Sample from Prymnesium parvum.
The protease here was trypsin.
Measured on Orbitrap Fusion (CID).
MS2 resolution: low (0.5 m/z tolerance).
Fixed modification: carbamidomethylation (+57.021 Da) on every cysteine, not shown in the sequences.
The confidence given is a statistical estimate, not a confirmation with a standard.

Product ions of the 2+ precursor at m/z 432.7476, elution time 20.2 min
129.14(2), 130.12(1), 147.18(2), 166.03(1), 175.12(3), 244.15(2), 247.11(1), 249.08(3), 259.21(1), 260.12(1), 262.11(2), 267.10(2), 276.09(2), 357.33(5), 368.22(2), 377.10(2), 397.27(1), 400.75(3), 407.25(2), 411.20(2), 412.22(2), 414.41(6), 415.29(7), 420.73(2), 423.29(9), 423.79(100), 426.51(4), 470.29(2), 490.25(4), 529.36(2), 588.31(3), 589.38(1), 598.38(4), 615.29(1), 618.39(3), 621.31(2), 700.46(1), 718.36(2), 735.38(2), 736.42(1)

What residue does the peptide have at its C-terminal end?
That is lysine (K).

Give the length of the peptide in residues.
7 amino acid residues.

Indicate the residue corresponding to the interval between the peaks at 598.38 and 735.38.
The match is histidine (H): gap 137.00, residue mass 137.06.

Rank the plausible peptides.
EHQLPIK (99%)

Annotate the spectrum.
147.18: y1 | 357.33: y3 | 470.29: y4 | 598.38: y5 | 735.38: y6 | 718.36: b6 | 249.08: b2-H2O | 377.10: b3-H2O | 490.25: b4-H2O | 588.31: b5-NH3 | 423.79: parent-H2O++ | 589.38: b5-NH3 isotope | 736.42: y6 isotope

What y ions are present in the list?
y1, y3, y4, y5 and y6.

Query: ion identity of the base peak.
The peak at m/z 423.79 is assigned to parent-H2O++, which represents the whole peptide after loss of water.

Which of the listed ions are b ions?
b6.